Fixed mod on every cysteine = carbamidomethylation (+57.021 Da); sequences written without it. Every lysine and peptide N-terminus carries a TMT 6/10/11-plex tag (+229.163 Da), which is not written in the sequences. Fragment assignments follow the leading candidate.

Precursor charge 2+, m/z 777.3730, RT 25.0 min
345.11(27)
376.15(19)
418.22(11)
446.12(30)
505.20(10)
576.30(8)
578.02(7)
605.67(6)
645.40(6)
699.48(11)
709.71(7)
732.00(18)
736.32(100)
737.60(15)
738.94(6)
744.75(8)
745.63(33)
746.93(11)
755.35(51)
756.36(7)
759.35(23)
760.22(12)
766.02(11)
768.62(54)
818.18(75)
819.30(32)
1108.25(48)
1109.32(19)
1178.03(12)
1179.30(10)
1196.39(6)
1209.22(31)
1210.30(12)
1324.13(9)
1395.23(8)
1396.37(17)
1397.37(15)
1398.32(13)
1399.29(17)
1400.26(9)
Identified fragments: 345.11 -> b1, 376.15 -> y1, 418.22 -> a2, 446.12 -> b2, 505.20 -> y2, 576.30 -> y3, 605.67 -> y8(2+), 736.32 -> y4, 768.62 -> parent-H2O(2+), 818.18 -> b5, 819.30 -> b5 iso1, 1108.25 -> y7, 1109.32 -> y7 iso1, 1209.22 -> y8, 1210.30 -> y8 iso1
Rank 1: DTPCDCAEK 99%
PTMs: only the fixed ones
Formula: C57[13C]8H106N14[15N]2O23S2
Bonds covered: 6 of 8
Precursor neutral mass: 1552.731 Da
Order not shown by the fragments: P3-D5

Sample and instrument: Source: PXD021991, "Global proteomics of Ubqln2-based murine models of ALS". The study covers Homo sapiens and Mus musculus. Experimental condition: material: hippocampus; tmt channels: Ubqln2 knockout and wild type littermates mixed; method: TMT10-plex SPS-MS3, Orbitrap Fusion; fraction: 5. Protease: trypsin. Peptides were fragmented with CID. The fragment scans are low resolution (about ±0.5 m/z).